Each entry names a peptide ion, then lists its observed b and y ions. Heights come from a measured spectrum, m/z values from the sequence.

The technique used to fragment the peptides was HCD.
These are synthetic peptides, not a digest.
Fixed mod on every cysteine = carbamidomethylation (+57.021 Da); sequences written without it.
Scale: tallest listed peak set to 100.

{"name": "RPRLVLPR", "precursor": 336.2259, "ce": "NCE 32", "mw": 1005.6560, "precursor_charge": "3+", "peak_list": [[175.119, 57, "y1"], [205.635, 21, "b3²⁺"], [254.161, 20, "b2"], [272.172, 48, "y2"], [311.711, 31, "b5²⁺"], [368.253, 24, "b6²⁺"], [385.256, 38, "y3"], [425.785, 100, "y7²⁺"], [484.324, 36, "y4"], [597.408, 30, "y5"]]}

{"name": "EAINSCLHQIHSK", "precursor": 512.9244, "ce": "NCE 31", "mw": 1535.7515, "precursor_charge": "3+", "peak_list": [[147.113, 8, "y1"], [201.087, 12, "b2"], [234.145, 28, "y2"], [371.204, 18, "y3"], [375.206, 5, "y6²⁺"], [431.748, 6, "y7²⁺"], [484.288, 8, "y4"], [511.764, 17, "y8²⁺"], [555.280, 59, "y9²⁺"], [612.301, 100, "y10²⁺"], [668.843, 22, "y11²⁺"], [695.830, 1, "b12²⁺"], [704.362, 6, "y12²⁺"], [749.405, 25, "y6"], [862.489, 10, "y7"], [925.420, 2, "b8"], [1022.520, 6, "y8"], [1109.552, 3, "y9"]]}

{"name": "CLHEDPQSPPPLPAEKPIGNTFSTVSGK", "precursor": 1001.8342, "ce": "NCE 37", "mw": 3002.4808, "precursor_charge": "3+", "peak_list": [[147.113, 15, "y1"], [204.134, 18, "y2"], [274.122, 4, "b2"], [291.166, 52, "y3"], [376.655, 3, "b6²⁺"], [390.235, 13, "y4"], [411.181, 60, "b3"], [440.685, 8, "b7²⁺"], [484.201, 11, "b8²⁺"], [491.282, 8, "y5"], [532.727, 9, "b9²⁺"], [540.224, 31, "b4"], [578.314, 18, "y6"], [581.253, 4, "b10²⁺"], [604.320, 3, "y12²⁺"], [655.250, 100, "b5"], [668.367, 4, "y13²⁺"], [725.383, 7, "y7"], [752.303, 9, "b6"], [816.933, 6, "y16²⁺"], [826.430, 6, "y8"], [880.362, 13, "b7"], [967.394, 30, "b8"], [970.528, 7, "y19²⁺"], [997.495, 18, "y10"], [1019.054, 6, "y20²⁺"], [1064.447, 4, "b9"], [1110.579, 3, "y11"], [1207.632, 43, "y12"], [1335.727, 7, "y13"], [1371.636, 5, "b12"], [1535.806, 2, "y15"], [1539.726, 2, "b14"], [1632.859, 12, "y16"]]}

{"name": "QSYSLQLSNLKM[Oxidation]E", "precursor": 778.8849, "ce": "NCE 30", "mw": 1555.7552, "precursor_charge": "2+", "peak_list": [[148.060, 28, "y1"], [216.098, 56, "b2"], [295.096, 93, "y2"], [379.161, 30, "b3"], [423.191, 100, "y3"], [466.193, 19, "b4"], [536.275, 30, "y4"], [579.277, 14, "b5"], [650.318, 29, "y5"], [707.336, 10, "b6"], [737.350, 96, "y6"], [850.434, 66, "y7"], [978.492, 43, "y8"], [1091.577, 20, "y9"], [1178.609, 36, "y10"], [1341.672, 13, "y11"]]}

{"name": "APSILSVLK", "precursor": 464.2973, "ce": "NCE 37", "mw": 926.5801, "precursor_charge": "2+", "peak_list": [[147.113, 95, "y1"], [169.097, 43, "b2"], [256.129, 20, "b3"], [260.197, 71, "y2"], [359.265, 20, "y3"], [369.213, 19, "b4"], [428.779, 34, "y8²⁺"], [446.297, 44, "y4"], [482.297, 30, "b5"], [559.381, 69, "y5"], [672.465, 25, "y6"], [759.497, 100, "y7"]]}

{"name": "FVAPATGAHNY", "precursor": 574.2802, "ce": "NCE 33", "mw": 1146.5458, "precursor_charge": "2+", "peak_list": [[182.081, 2, "y1"], [247.144, 100, "b2"], [296.124, 6, "y2"], [318.181, 15, "b3"], [367.167, 5, "y7²⁺"], [415.234, 2, "b4"], [415.693, 66, "y8²⁺"], [433.183, 28, "y3"], [451.212, 11, "y9²⁺"], [504.220, 5, "y4"], [561.242, 12, "y5"], [662.289, 27, "y6"], [733.326, 23, "y7"], [830.379, 53, "y8"], [901.416, 31, "y9"], [1000.485, 2, "y10"]]}

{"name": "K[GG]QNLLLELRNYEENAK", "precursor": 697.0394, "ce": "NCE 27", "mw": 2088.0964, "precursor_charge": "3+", "peak_list": [[147.113, 9, "y1"], [218.150, 6, "y2"], [332.193, 6, "y3"], [371.204, 11, "b2"], [461.235, 5, "y4"], [485.247, 4, "b3"], [568.788, 22, "y9²⁺"], [598.331, 6, "b4"], [633.310, 5, "y10²⁺"], [689.852, 17, "y11²⁺"], [711.415, 3, "b5"], [746.394, 24, "y12²⁺"], [802.936, 17, "y13²⁺"], [814.941, 4, "b12²⁺"], [859.957, 100, "y14²⁺"], [879.463, 9, "b13²⁺"], [923.987, 29, "y15²⁺"], [936.484, 9, "b14²⁺"], [953.541, 4, "b7"], [972.003, 7, "b15²⁺"], [1136.569, 2, "y9"]]}

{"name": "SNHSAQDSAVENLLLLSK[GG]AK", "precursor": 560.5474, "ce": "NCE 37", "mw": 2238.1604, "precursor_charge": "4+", "peak_list": [[147.113, 9, "y1"], [183.111, 3, "y4³⁺"], [218.150, 10, "y2"], [249.109, 2, "b5²⁺"], [330.706, 3, "y5²⁺"], [370.652, 5, "b7²⁺"], [414.168, 7, "b8²⁺"], [426.173, 13, "b4"], [449.686, 22, "b9²⁺"], [460.288, 26, "y3"], [497.210, 13, "b5"], [499.220, 14, "b10²⁺"], [547.320, 100, "y4"], [563.742, 13, "b11²⁺"], [620.763, 12, "b12²⁺"], [625.269, 15, "b6"], [660.404, 84, "y5"], [677.305, 16, "b13²⁺"], [740.296, 15, "b7"], [773.488, 85, "y6"], [827.328, 11, "b8"], [886.572, 28, "y7"], [898.365, 38, "b9"], [997.433, 19, "b10"], [999.656, 4, "y8"], [1113.699, 4, "y9"], [1126.476, 10, "b11"], [1240.519, 8, "b12"], [1242.742, 3, "y10"]]}

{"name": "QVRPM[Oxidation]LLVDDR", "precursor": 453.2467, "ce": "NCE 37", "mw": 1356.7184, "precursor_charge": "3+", "peak_list": [[175.119, 53, "y1"], [228.134, 1, "b2"], [290.146, 100, "y2"], [384.235, 2, "b3"], [405.173, 25, "y3"], [504.241, 48, "y4"], [534.797, 1, "b9²⁺"], [565.803, 2, "y9²⁺"], [615.337, 2, "y10²⁺"], [617.325, 21, "y5"], [628.324, 8, "b5"], [730.409, 7, "y6"], [741.408, 5, "b6"]]}

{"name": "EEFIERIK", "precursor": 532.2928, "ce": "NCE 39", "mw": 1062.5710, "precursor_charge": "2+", "peak_list": [[147.113, 20, "y1"], [259.092, 62, "b2"], [260.197, 7, "y2"], [273.174, 1, "y4²⁺"], [329.716, 16, "y5²⁺"], [403.250, 30, "y6²⁺"], [406.161, 8, "b3"], [416.298, 35, "y3"], [467.771, 4, "y7²⁺"], [545.341, 100, "y4"], [658.425, 63, "y5"], [804.389, 4, "b6"], [805.493, 60, "y6"], [934.536, 4, "y7"]]}

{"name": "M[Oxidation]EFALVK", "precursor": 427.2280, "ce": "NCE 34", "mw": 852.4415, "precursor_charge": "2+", "peak_list": [[147.113, 100, "y1"], [246.181, 53, "y2"], [277.085, 17, "b2"], [359.265, 23, "y3"], [424.154, 16, "b3"], [430.302, 44, "y4"], [495.191, 12, "b4"], [577.371, 33, "y5"], [706.413, 12, "y6"]]}

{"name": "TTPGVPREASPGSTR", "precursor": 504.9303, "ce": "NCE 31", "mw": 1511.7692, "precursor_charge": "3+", "peak_list": [[203.103, 9, "b2"], [259.140, 5, "y5²⁺"], [420.220, 1, "y4"], [517.273, 4, "y5"], [529.273, 21, "y10²⁺"], [578.807, 5, "y11²⁺"], [607.318, 30, "y12²⁺"], [655.844, 100, "y13²⁺"]]}

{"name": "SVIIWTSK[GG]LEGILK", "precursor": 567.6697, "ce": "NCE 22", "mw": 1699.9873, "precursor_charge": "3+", "peak_list": [[147.113, 1, "y1"], [187.108, 21, "b2"], [260.197, 2, "y2"], [300.192, 7, "b3"], [413.276, 3, "b4"], [430.302, 2, "y4"], [501.303, 3, "y8²⁺"], [551.827, 3, "y9²⁺"], [559.345, 3, "y5"], [599.355, 2, "b5"], [644.867, 21, "y10²⁺"], [672.429, 3, "y6"], [701.409, 26, "y11²⁺"], [757.951, 100, "y12²⁺"], [1001.599, 2, "y8"], [1102.647, 2, "y9"], [1288.726, 2, "y10"]]}